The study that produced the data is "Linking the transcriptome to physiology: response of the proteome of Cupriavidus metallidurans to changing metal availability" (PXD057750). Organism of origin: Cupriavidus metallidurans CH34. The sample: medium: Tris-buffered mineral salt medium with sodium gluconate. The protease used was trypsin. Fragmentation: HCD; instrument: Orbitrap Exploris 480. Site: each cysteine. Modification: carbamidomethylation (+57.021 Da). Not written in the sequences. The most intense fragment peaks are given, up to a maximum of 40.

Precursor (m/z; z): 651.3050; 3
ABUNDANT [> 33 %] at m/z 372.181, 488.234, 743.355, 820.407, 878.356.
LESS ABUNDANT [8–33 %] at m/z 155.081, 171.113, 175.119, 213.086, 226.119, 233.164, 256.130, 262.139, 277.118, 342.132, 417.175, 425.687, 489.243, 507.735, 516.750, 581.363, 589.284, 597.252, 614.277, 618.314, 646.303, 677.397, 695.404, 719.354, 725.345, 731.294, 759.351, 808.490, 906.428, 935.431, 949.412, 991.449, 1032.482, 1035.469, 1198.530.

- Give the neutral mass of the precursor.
  It is 1950.893 Da, since (m/z − 1.00728) × 3 gives that value.

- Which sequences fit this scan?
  {"FTHCGQFLFAPGTPEDK": "99%"}

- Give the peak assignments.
  262.139 y2, 488.234 y4, 589.284 y5, 646.303 y6, 743.355 y7, 372.181 y7^2, 731.294 b6, 878.356 b7, 991.449 b8, 725.345 y7-18, 155.081 int(PG), 226.119 int(APG), 256.130 int(PGT), 597.252 int(PGTPED)

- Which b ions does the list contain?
  b6, b7 and b8.

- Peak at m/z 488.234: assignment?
  That's y4 at m/z 488.234, in other words the last 4 residues (PEDK), charge 1+.